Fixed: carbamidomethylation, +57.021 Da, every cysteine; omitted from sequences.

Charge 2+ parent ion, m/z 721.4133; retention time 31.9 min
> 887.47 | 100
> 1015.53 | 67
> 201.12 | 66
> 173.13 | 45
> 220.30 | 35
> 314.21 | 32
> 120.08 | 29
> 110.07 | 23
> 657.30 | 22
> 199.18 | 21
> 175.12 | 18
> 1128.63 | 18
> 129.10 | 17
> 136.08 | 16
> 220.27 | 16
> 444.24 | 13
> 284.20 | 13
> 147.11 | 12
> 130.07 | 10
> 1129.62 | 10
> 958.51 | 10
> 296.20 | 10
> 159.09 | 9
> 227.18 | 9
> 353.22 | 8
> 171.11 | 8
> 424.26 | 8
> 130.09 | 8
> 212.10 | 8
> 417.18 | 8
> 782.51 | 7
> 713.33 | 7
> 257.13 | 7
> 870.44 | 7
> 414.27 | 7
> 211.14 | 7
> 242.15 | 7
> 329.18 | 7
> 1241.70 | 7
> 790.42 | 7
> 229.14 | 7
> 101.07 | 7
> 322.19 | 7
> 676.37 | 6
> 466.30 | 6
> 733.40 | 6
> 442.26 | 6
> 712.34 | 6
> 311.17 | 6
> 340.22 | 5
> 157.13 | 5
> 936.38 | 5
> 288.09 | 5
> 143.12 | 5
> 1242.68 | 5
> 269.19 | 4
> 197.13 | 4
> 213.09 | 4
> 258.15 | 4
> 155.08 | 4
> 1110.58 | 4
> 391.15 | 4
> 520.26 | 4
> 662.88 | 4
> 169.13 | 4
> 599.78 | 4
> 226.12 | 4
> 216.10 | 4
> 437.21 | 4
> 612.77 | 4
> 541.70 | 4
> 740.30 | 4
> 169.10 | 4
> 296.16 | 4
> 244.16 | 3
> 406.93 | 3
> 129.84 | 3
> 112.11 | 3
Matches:
1. SILIGAPGGPAGYLR (99%)
Calculated monoisotopic mass: 1440.8089 Da; Order not fixed by the main ion series: S1-I2, P10-L14
Peak labels: 136.08 Imm-Y, 143.12 internal-IG-CO, 155.08 internal-PG, 169.10 internal-AP, 171.11 internal-IG, 173.13 a2, 175.12 y1, 199.18 internal-IL-CO, 201.12 b2, 212.10 internal-PGG, 226.12 internal-GAP, 227.18 internal-IL, 242.15 internal-IGA, 284.20 internal-LIG, 296.20 b3-H2O, 314.21 b3, 437.21 internal-PGGPAG, 444.24 y9^2, 466.30 b5-H2O, 676.37 y6, 733.40 y7, 790.42 y8, 870.44 y9-NH3, 887.47 y9, 958.51 y10, 1015.53 y11, 1241.70 y13

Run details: Digestion: trypsin. Setup: Q Exactive HF, HCD.